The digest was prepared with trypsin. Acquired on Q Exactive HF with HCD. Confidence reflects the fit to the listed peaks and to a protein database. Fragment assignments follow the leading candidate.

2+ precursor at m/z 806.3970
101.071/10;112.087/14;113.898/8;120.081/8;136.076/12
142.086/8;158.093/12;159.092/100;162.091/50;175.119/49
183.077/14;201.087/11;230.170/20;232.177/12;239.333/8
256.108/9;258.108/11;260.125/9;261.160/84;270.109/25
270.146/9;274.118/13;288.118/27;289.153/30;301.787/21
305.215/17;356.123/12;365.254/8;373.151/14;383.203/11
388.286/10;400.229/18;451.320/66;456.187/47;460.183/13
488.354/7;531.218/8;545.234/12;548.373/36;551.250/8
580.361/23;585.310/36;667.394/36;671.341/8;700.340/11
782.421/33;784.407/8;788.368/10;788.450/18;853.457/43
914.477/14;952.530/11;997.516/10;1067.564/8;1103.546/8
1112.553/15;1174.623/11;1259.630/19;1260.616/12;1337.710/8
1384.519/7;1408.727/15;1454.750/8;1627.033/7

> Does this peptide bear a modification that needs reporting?
Yes, modified as follows: acetylation on the N-terminus and a TMTpro tag on K12.

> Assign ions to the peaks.
451.320 = y1 | 580.361 = y2 | 667.394 = y3 | 782.421 = y4 | 853.457 = y5 | 952.530 = y6 | 201.087 = b2 | 288.118 = b3 | 545.234 = b5 | 183.077 = b2-H2O | 270.109 = b3-H2O | 456.187 = b4-H2O | 260.125 = a3 | 373.151 = int WAD | 460.183 = int SWAD | 159.092 = W immonium | 305.215 = tag ion

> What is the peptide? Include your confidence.
1. (+42.01)-SASWADVADSEK(+304.21) (0.99)

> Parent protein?
DEAD-box ATP-dependent RNA helicase 11 (RH11, Q8LA13), residues 2 to 13; the same sequence is also encoded elsewhere (other genes: 1).

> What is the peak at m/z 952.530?
The annotation at m/z 952.530 is y6, which stands for the last 6 residues (VADSEK), charge 1+.